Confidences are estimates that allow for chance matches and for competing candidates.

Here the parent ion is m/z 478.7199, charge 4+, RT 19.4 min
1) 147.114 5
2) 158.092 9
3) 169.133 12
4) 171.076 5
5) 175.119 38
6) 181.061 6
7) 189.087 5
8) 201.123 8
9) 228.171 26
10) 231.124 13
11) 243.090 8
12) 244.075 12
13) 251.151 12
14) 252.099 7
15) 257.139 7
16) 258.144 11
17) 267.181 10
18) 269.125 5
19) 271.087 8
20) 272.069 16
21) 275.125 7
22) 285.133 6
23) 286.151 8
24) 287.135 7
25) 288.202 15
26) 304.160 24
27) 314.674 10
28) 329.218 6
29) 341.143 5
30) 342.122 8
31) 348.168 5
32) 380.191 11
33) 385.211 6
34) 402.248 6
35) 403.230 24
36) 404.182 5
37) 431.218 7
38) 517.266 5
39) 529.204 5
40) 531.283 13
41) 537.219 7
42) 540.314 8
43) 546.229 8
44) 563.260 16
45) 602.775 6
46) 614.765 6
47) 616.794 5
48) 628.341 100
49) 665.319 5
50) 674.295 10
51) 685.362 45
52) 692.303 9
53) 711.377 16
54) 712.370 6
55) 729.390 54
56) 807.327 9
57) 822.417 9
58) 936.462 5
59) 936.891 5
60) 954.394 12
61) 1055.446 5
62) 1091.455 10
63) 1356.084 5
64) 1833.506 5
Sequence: QC[Carbamidomethyl]APVKHHFDEC[Carbamidomethyl]VER, 0.99
PTMs: carbamidomethylation on C2 and carbamidomethylation on C12
Chemical formula: C80H122N26O25S2
Precursor mass error: -0.6 ppm
Intensity explained: 31%
Bonds covered: 9 of 14
Organism: Madurella mycetomatis
Observed mass: 1910.850 Da
Order not shown by the fragments: Q1-K6
Assignments:
175.119	y1
304.160	y2
403.230	y3
563.260	y4
272.069	b2-NH3
954.394	y7
1091.455	y8
674.295	y5-H2O
692.303	y5
158.092	y1-NH3
807.327	y6
286.151	y2-H2O
271.087	b2-H2O
342.122	b3-H2O
546.229	y8 2+
537.219	y8-H2O 2+
287.135	y2-NH3
614.765	y9 2+
529.204	HFDE internal

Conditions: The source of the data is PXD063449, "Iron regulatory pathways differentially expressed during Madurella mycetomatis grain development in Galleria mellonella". Material from Madurella mycetomatis was analysed. Conditions of this sample: strain: MM55; material: mycelia; treatment: iron limitation; time: 7 days; medium: iron-deplete yeast nitrogen base with glucose and glutamine, pH 6.5; extract: SDS lysate, FASP tryptic digest. The proteins had been digested by trypsin. MS instrument: Q Exactive | fragmentation: HCD.